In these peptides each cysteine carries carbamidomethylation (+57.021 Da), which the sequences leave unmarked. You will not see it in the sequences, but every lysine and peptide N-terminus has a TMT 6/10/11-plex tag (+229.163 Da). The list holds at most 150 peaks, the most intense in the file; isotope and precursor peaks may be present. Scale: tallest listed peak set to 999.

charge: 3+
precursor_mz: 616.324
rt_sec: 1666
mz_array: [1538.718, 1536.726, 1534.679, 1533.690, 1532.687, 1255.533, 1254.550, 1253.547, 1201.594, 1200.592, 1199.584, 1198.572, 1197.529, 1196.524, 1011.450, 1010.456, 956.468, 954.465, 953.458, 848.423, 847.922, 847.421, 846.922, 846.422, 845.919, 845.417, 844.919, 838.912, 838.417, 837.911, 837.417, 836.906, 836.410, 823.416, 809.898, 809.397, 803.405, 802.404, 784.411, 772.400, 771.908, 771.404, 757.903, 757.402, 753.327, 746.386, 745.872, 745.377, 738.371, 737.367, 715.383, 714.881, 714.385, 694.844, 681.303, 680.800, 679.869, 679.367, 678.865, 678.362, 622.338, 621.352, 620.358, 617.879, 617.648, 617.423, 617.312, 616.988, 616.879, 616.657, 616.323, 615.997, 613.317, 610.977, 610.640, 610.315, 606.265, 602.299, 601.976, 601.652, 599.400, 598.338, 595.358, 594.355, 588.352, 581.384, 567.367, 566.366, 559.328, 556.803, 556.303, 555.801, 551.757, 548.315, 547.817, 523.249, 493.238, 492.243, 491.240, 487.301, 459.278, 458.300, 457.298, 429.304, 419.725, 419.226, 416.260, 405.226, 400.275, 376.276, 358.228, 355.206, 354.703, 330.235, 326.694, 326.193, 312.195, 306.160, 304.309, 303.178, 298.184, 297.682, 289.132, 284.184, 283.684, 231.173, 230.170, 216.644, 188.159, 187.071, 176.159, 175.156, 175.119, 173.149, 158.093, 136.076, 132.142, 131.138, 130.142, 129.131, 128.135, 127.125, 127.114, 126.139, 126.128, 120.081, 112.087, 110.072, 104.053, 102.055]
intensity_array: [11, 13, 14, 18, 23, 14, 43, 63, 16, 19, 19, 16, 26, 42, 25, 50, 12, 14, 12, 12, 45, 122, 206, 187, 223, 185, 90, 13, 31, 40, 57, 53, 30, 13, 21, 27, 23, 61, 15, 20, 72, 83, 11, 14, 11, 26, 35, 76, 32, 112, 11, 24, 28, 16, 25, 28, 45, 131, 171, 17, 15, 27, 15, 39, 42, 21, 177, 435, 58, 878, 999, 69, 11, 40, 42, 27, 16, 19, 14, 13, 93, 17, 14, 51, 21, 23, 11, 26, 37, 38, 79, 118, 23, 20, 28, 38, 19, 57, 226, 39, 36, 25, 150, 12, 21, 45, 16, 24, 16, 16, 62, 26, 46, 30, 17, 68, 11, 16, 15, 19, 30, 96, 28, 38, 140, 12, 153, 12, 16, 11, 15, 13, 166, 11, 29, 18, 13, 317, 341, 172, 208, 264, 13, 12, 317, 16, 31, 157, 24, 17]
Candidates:
1) QTYDKFDANMR [99%]
Monoisotopic mass: 1845.9449 Da | Matched intensity: 60% | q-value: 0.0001 | Source protein: Somatotropin (Gh1, P01244) | Protein positions: 165-175 | Organism: Rattus norvegicus | Observed mass: 1845.950 Da | Order taken from the database: none
Peak labels: 175.119 (y1), 306.160 (y2), 491.240 (y4), 606.265 (y5), 753.327 (y6), 555.801 (y7 2+), 613.317 (y8 2+), 694.844 (y9 2+), 745.377 (y10 2+), 358.228 (b1), 459.278 (b2), 622.338 (b3), 737.367 (b4), 547.817 (b5 2+), 621.352 (b6 2+), 678.865 (b7 2+), 714.385 (b8 2+), 771.404 (b9 2+), 158.093 (y1-NH3), 289.132 (y2-NH3), 330.235 (a1), 610.315 (precursor-H2O 3+), 616.323 (precursor 3+), 620.358 (int. DKF), 104.053 (imm M), 112.087 (imm R-NH3), 120.081 (imm F), 136.076 (imm Y), 230.170 (intact tag), 126.128 (tag reporter), 127.125 (tag reporter), 128.135 (tag reporter), 129.131 (tag reporter), 130.142 (tag reporter), 131.138 (tag reporter), 132.142 (tag reporter isotope), 231.173 (intact tag isotope), 492.243 (y4 isotope), 548.315 (b5 2+ isotope), 556.303 (y7 2+ isotope), 556.803 (y7 2+ 2nd isotope), 616.657 (precursor 3+ isotope), 616.988 (precursor 3+ 2nd isotope), 679.367 (b7 2+ isotope), 679.869 (b7 2+ 2nd isotope), 714.881 (b8 2+ isotope), 715.383 (b8 2+ 2nd isotope), 738.371 (b4 isotope), 745.872 (y10 2+ isotope), 771.908 (b9 2+ isotope)

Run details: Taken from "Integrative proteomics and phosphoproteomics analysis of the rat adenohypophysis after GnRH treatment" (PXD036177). This sample is of Rattus norvegicus origin. The sample: material: adenohypophysis; multiplexed conditions: negative control and GnRH (gonadorelin) treated. The sample was digested using trypsin. Fragmentation: HCD; instrument: Q Exactive HF.